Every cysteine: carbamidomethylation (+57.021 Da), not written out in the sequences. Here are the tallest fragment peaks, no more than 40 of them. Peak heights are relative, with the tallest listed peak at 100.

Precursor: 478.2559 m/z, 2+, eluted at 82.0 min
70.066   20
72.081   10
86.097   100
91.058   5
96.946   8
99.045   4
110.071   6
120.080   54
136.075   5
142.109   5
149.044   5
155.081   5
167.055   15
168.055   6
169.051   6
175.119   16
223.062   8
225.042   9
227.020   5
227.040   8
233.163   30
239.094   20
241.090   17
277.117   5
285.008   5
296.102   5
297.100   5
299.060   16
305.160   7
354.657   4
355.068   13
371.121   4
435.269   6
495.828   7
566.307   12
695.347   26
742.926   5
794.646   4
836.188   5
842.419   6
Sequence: LFEMLFR (prob. 0.99)
Calculated mass: 954.4997 Da
Precursor mass error: -2.6 ppm
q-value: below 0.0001
Source protein: 7,8-dihydroneopterin aldolase (NITMOv2_1436, A0A0K2GA86)
Position in protein: 80-86
Protein's organism: Nitrospira moscoviensis
Order not fixed by the main ion series: L5-F6
Fragment annotation: 175.119 -> y1, 435.269 -> y3, 566.307 -> y4, 695.347 -> y5, 842.419 -> y6, 305.160 -> y2-NH3, 233.163 -> a2, 277.117 -> internal-FE, 86.097 -> imm. L/I, 120.080 -> imm. F

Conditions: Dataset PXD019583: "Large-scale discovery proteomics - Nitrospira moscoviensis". The sample was obtained from Nitrospira moscoviensis. Sample conditions: run type: fraction series; strain: M-1; genome: NZ_CP011801.1; material: cells; medium: NOB mineral salts medium with nitrite; setting: membrane bioreactor, steady state; extract: soluble protein fraction, high pH reversed-phase fractionated; fraction: high pH fraction 8. Proteins were cut into peptides with trypsin. Mass spectrometer used: Q Exactive.